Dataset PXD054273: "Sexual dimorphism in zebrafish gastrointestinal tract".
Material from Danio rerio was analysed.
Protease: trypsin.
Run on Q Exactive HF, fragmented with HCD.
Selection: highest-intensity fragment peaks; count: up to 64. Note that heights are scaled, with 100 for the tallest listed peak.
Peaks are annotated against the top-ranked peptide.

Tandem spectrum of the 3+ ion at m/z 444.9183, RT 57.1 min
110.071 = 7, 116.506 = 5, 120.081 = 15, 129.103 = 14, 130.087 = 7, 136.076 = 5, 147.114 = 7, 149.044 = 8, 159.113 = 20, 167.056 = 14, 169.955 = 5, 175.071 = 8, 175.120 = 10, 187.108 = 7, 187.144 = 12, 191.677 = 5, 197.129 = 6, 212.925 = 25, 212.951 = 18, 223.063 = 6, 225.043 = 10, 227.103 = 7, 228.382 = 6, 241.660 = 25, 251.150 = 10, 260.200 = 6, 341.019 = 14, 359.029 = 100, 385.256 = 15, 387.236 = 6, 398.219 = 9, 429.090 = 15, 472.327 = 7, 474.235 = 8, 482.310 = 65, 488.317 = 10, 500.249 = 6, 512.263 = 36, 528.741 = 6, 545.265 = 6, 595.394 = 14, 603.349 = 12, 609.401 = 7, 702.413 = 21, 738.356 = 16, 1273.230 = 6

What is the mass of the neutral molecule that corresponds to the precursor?
Neutral mass = 3 × (m/z − 1.00728) = 1331.733 Da.

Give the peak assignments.
482.310 -> y4, 512.263 -> b4, 241.660 -> y4^2, 738.356 -> b6, 385.256 -> y3, 120.081 -> imm. F, 595.394 -> y5, 251.150 -> b2, 175.120 -> y1, 398.219 -> b3, 110.071 -> imm. H

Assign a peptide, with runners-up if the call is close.
1) IHFNPELPPLR (prob. 99%)

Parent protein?
Amine oxidase [flavin-containing] (mao, Q6NSN2), residues 273 to 283.

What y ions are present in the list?
y1, y3, y4 and y5.

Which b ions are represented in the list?
b2, b3, b4 and b6.